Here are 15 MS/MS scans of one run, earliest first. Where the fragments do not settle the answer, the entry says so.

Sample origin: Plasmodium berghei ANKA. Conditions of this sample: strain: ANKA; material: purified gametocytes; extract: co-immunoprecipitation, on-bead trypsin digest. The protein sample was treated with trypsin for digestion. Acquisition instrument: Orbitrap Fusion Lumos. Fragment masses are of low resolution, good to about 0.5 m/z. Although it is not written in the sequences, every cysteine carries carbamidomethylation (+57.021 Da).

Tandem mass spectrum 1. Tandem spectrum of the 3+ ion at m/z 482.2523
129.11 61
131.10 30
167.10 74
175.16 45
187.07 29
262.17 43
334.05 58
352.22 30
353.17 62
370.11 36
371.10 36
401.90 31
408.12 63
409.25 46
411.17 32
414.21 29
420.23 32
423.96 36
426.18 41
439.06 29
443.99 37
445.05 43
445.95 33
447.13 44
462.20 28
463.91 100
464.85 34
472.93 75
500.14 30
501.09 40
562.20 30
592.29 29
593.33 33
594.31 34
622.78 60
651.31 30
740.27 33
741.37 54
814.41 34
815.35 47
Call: unknown
Neutral mass: 1443.735 Da

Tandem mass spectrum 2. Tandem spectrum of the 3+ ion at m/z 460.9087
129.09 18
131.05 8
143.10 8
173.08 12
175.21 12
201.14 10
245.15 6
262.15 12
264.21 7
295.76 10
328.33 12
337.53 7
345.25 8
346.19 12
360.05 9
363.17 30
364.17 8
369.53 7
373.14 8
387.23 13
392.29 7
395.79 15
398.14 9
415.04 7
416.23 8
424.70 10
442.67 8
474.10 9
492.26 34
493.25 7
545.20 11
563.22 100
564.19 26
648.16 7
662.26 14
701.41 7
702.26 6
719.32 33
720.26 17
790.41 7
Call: KKFDEAVAETSR
Reliability: near certain, 99%
Share of listed intensity explained: 67% | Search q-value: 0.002 | Protein's organism: Plasmodium berghei | Neutral mass: 1379.704 Da
Assignments: 563.22 y5+ | 492.26 y4+ | 719.32 b6+ | 363.17 y3+ | 564.19 y5+ isotope | 129.09 b2++ | 720.26 b6+ isotope | 662.26 y6+ | 387.23 b3-NH3+ | 175.21 y1+ | 262.15 y2+ | 346.19 y3-NH3+ | 545.20 y5-H2O+ | 360.05 b6++ | 364.17 y3+ isotope | 345.25 y3-H2O+ | 701.41 b6-H2O+ | 493.25 y4+ isotope | 245.15 y2-NH3+

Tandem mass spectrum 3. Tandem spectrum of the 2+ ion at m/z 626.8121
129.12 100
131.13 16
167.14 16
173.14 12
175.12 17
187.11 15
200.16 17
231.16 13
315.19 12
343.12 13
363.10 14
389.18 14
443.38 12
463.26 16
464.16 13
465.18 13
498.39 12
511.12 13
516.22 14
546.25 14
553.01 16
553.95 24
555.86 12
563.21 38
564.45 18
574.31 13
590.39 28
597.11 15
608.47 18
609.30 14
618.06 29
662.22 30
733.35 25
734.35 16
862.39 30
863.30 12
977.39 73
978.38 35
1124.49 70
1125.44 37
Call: KFDEAVAETSR
Reliability: near certain, 99%
Share of listed intensity explained: 48% | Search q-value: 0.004 | Protein's organism: Plasmodium berghei | Neutral mass: 1251.610 Da
Assignments: 977.39 y9+ | 1124.49 y10+ | 563.21 y5+ | 1125.44 y10+ isotope | 978.38 y9+ isotope | 862.39 y8+ | 662.22 y6+ | 618.06 precursor-H2O++ | 733.35 y7+ | 175.12 y1+ | 546.25 y5-NH3+ | 363.10 y3+ or a3+ | 574.31 b5-NH3+ | 863.30 y8+ isotope

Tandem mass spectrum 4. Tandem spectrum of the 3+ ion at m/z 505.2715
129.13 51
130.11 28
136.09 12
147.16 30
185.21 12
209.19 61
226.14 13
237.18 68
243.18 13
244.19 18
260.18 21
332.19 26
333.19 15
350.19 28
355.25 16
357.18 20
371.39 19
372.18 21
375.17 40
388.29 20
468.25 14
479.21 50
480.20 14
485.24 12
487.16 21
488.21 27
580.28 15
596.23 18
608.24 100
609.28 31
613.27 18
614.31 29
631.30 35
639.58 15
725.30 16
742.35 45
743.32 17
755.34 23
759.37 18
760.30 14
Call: HVLEEFQQDKLK
Reliability: near certain, 99%
Share of listed intensity explained: 62% | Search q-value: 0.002 | Protein's organism: Plasmodium berghei | Neutral mass: 1512.793 Da
Assignments: 608.24 b5+ | 237.18 b2+ | 209.19 a2+ | 129.13 y1-H2O+ | 479.21 b4+ | 631.30 y5+ | 609.28 b5+ isotope | 147.16 y1+ | 614.31 y5-NH3+ | 350.19 b3+ | 332.19 b3-H2O+ | 755.34 b6+ | 260.18 y2+ | 388.29 y3+ | 759.37 y6+ | 580.28 a5+ | 639.58 y10++ | 480.20 b4+ isotope | 243.18 y2-NH3+ | 485.24 y4-H2O+

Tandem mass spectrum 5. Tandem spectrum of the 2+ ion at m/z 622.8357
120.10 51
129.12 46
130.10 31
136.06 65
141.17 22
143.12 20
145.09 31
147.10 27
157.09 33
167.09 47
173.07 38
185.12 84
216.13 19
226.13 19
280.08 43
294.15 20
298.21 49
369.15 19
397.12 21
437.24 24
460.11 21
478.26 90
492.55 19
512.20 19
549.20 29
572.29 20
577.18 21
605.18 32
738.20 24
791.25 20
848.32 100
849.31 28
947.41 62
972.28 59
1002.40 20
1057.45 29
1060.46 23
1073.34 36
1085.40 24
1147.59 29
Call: PSIVGNQAPSFK
Reliability: near certain, 99%
Share of listed intensity explained: 61% | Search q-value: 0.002 | Protein's organism: Plasmodium berghei | Neutral mass: 1243.657 Da
Assignments: 848.32 y8+ | 478.26 y4+ | 185.12 b2+ | 947.41 y9+ | 120.10 immonium F | 298.21 b3+ | 167.09 b2-H2O+ | 129.12 y1-H2O+ | 280.08 b3-H2O+ | 157.09 a2+ | 549.20 y5+ | 1147.59 y11+ | 849.31 y8+ isotope | 147.10 y1+ | 437.24 b5-NH3+ | 1060.46 y10+ | 397.12 b4+ | 460.11 y4-H2O+ | 294.15 y2+ | 791.25 y7+ | 369.15 a4+

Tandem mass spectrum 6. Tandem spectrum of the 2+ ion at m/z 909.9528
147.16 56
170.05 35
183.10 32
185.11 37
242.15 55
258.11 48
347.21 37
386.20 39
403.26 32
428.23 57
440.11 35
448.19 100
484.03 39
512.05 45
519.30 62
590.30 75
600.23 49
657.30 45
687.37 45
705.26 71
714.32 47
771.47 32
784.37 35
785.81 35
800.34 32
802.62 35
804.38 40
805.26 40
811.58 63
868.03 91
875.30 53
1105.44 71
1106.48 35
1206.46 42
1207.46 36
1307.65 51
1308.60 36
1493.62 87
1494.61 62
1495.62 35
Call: no reliable match
Neutral mass: 1817.891 Da

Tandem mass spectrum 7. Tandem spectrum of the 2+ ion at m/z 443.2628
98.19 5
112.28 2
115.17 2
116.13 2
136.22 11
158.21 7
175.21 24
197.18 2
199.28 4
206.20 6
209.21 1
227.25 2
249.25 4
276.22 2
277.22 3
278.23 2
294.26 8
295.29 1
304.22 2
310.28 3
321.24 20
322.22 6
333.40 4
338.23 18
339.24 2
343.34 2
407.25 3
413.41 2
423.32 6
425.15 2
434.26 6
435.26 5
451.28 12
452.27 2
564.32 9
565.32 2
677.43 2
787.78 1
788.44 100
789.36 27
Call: [Gln->pyro-Glu]-QIIPIYR
Reliability: long shot, 30%
Neutral mass: 884.511 Da
Assignments: 175.21 y1+ | 321.24 b3-NH3+ | 338.23 y2+ or b3+ | 451.28 y3+ | 136.22 immonium Y | 158.21 y1-NH3+ | 407.25 a4+ | 310.28 a3+ | 452.27 y3+ isotope | 197.18 a2+

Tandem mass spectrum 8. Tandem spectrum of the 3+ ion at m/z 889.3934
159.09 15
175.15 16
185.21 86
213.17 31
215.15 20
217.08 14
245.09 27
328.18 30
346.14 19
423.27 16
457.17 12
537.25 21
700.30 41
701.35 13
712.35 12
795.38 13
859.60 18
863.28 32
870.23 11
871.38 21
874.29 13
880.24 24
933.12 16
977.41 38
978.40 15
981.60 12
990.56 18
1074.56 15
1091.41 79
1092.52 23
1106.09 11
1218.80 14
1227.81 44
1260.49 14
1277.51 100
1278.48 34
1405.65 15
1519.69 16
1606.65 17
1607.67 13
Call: IVDETEDEESNKWNNYYNFTR
Reliability: near certain, 99%
Share of listed intensity explained: 79% | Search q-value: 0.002 | Protein's organism: Plasmodium berghei | Neutral mass: 2665.158 Da
Assignments: 1277.51 y9+ | 185.21 a2+ | 1091.41 y8+ | 1227.81 y19++ | 700.30 y5+ | 977.41 y7+ | 1278.48 y9+ isotope | 863.28 y6+ | 213.17 b2+ | 328.18 b3+ | 1092.52 y8+ isotope | 537.25 y4+ | 990.56 y15++ | 859.60 y13-H2O++ | 1606.65 y12+ | 1519.69 y11+ | 423.27 y3+ | 175.15 y1+ | 933.12 y14++ | 978.40 y7+ isotope | 1405.65 y10+ | 159.09 immonium W | 1260.49 y9-NH3+ | 1607.67 y12+ isotope | 701.35 y5+ isotope | 457.17 b4+ | 981.60 y15-H2O++

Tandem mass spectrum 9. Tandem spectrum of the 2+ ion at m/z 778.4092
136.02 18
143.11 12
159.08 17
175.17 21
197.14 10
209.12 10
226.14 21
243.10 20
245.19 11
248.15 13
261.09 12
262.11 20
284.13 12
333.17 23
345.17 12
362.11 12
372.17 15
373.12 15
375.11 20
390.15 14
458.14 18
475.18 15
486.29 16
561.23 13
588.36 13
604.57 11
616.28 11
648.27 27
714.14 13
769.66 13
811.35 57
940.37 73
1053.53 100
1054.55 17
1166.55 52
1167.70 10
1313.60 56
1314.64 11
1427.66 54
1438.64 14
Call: KNFLLEYSVEASR
Reliability: near certain, 99%
Share of listed intensity explained: 79% | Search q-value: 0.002 | Protein's organism: Plasmodium berghei | Neutral mass: 1554.804 Da
Assignments: 1053.53 y9+ | 940.37 y8+ | 811.35 y7+ | 1313.60 y11+ | 1427.66 y12+ | 1166.55 y10+ | 648.27 y6+ | 333.17 y3+ | 226.14 b2-NH3+ | 175.17 y1+ | 262.11 y2+ | 243.10 b2+ | 136.02 immonium Y | 1054.55 y9+ isotope | 486.29 b4-NH3+ | 475.18 a4+ | 373.12 b3-NH3+ | 372.17 b3-H2O+ | 390.15 b3+ | 769.66 precursor-H2O++ | 561.23 y5+ | 588.36 a5+ | 362.11 a3+ | 616.28 b5+ | 1314.64 y11+ isotope | 1167.70 y10+ isotope

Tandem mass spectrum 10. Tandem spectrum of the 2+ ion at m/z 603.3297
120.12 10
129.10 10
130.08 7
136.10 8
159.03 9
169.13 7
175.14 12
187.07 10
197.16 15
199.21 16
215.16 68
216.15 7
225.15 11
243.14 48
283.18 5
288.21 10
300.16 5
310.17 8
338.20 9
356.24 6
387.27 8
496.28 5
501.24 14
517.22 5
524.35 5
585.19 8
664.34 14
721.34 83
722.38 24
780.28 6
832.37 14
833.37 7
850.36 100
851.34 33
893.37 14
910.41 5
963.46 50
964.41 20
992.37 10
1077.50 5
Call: ELIEGYNVLR
Reliability: near certain, 99%
Share of listed intensity explained: 76% | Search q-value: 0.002 | Protein's organism: Plasmodium berghei | Neutral mass: 1204.645 Da
Assignments: 850.36 y7+ | 721.34 y6+ | 215.16 a2+ | 963.46 y8+ | 243.14 b2+ | 851.34 y7+ isotope | 722.38 y6+ isotope | 964.41 y8+ isotope | 501.24 y4+ | 832.37 y7-H2O+ | 664.34 y5+ | 175.14 y1+ | 225.15 b2-H2O+ | 288.21 y2+ | 338.20 b3-H2O+ | 387.27 y3+ | 136.10 immonium Y | 356.24 b3+ | 524.35 b5-H2O+

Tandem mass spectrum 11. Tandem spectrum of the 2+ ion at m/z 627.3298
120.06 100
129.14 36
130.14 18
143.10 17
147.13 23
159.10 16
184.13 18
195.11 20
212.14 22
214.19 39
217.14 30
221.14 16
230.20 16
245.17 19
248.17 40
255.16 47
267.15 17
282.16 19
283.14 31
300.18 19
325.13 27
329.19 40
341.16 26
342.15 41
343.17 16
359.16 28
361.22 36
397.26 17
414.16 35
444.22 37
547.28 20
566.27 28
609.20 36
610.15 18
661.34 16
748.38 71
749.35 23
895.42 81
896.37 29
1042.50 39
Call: NPFFSNSVLTK
Reliability: near certain, 99%
Share of listed intensity explained: 56% | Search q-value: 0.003 | Protein's organism: Plasmodium berghei | Neutral mass: 1252.645 Da
Assignments: 120.06 immonium F | 895.42 y8+ | 748.38 y7+ | 342.15 b3-NH3+ | 248.17 y2+ | 1042.50 y9+ | 361.22 y3+ | 129.14 y1-H2O+ | 896.37 y8+ isotope | 359.16 b3+ | 341.16 b3-H2O+ | 147.13 y1+ | 749.35 y7+ isotope | 212.14 b2+ | 547.28 y5+ | 195.11 b2-NH3+ | 184.13 a2+ | 661.34 y6+ | 230.20 y2-H2O+

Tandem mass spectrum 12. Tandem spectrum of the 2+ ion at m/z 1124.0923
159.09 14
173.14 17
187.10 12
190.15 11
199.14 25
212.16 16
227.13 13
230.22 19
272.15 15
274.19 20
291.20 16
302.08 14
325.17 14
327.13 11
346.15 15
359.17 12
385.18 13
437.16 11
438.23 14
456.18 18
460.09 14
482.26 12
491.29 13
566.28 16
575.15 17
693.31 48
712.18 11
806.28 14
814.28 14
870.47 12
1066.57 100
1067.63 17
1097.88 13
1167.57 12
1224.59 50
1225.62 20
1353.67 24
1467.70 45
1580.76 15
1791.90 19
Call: LINDPNLNEGTPYLPNPIPR
Reliability: near certain, 99%
Share of listed intensity explained: 58% | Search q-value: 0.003 | Protein's organism: Plasmodium berghei | Neutral mass: 2246.170 Da
Assignments: 1066.57 y9+ | 1224.59 y11+ | 693.31 y6+ | 1467.70 y13+ | 199.14 a2+ | 1353.67 y12+ | 1225.62 y11+ isotope | 1791.90 y16+ | 456.18 b4+ | 272.15 y2+ | 1580.76 y14+ | 806.28 y7+ | 438.23 b4-H2O+ | 385.18 y3+ | 227.13 b2+ | 1167.57 y10+ | 482.26 y4+

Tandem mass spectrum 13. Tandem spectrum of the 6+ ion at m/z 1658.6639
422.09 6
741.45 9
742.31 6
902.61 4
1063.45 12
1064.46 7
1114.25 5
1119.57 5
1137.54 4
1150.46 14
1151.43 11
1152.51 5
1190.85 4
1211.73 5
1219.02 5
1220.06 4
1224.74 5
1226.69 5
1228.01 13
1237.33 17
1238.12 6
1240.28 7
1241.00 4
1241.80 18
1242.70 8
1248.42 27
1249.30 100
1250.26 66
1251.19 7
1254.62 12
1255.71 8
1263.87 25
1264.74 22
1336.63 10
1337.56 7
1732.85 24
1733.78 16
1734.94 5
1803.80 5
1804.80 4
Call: unassigned
Neutral mass: 9945.940 Da

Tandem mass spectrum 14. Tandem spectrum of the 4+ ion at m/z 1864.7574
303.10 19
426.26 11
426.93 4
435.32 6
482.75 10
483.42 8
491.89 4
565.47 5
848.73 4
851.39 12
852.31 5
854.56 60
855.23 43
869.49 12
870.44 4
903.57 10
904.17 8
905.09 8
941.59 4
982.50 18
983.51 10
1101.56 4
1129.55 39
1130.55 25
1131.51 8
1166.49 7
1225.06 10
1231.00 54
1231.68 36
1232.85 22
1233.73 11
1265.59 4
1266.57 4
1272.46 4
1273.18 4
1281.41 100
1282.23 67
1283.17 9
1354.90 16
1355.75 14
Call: none found
Neutral mass: 7455.000 Da

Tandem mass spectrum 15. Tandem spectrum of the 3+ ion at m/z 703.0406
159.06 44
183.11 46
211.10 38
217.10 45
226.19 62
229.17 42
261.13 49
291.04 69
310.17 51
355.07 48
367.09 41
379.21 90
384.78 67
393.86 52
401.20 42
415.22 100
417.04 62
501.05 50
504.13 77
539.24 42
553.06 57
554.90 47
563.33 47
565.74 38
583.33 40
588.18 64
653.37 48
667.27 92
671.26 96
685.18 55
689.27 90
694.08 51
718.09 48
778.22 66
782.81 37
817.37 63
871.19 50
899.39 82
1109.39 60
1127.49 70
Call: HSLSYTPIVEYLSLSGVNK
Reliability: near certain, 98%
Share of listed intensity explained: 33% | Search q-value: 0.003 | Protein's organism: Plasmodium berghei | Neutral mass: 2106.100 Da
Assignments: 671.26 b6-H2O+ | 689.27 b6+ | 899.39 b8+ | 504.13 y5+ | 1127.49 b10+ | 588.18 b5+ | 817.37 y8+ | 417.04 y4+ | 393.86 b7++ | 310.17 a3+ | 261.13 y2+